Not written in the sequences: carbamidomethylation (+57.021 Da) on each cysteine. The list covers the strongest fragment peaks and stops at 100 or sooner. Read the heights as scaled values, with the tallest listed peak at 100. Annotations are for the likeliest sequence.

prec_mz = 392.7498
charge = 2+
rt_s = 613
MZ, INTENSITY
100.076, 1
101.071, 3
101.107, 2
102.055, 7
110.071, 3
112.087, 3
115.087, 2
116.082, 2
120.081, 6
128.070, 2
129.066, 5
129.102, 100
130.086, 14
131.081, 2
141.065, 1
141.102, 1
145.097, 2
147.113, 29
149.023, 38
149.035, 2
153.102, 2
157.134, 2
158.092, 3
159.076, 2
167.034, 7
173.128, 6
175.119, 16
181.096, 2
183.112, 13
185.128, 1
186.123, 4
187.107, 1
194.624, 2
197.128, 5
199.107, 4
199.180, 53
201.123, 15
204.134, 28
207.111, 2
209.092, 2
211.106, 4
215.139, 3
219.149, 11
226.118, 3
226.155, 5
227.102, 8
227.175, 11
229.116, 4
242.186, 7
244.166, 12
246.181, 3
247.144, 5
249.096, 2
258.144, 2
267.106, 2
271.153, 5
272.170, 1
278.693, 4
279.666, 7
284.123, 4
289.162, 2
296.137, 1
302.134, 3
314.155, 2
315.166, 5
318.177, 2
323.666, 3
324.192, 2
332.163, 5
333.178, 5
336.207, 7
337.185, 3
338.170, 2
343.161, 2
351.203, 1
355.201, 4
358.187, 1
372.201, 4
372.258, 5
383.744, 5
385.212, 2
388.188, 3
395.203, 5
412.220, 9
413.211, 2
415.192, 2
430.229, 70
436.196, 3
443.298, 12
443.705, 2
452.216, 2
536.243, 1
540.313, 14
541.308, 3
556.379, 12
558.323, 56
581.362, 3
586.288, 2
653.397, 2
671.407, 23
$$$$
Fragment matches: 147.113: y1 | 204.134: y2 | 333.178: y3 | 430.229: y4 | 558.323: y5 | 279.666: y5++ | 671.407: y6 | 336.207: y6++ | 227.175: b2 | 581.362: b5 | 129.102: y1-H2O | 130.086: y1-NH3 | 186.123: y2-H2O | 187.107: y2-NH3 | 315.166: y3-H2O | 412.220: y4-H2O | 540.313: y5-H2O | 271.153: y5-NH3++ | 653.397: y6-H2O | 199.180: a2 | 383.744: precursor-H2O++ | 199.107: internal PE-CO | 209.092: internal PE-H2O | 226.155: internal KP | 227.102: internal PE | 242.186: internal LK | 284.123: internal PEG | 101.107: imm(K) | 102.055: imm(E)
Peptide call: LLKPEGK
Probability: 99%
Mods: none; Molecular formula: C36H65N9O10; Theoretical neutral mass: 783.4854 Da; Precursor error: -0.5 ppm; Cleavages seen: 6 of 6; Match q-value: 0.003; Residues whose order the peaks leave open: none

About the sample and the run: The sample derives from Marchantia polymorpha. Protein digestion was performed with trypsin. Run on Q Exactive Plus, fragmented with HCD.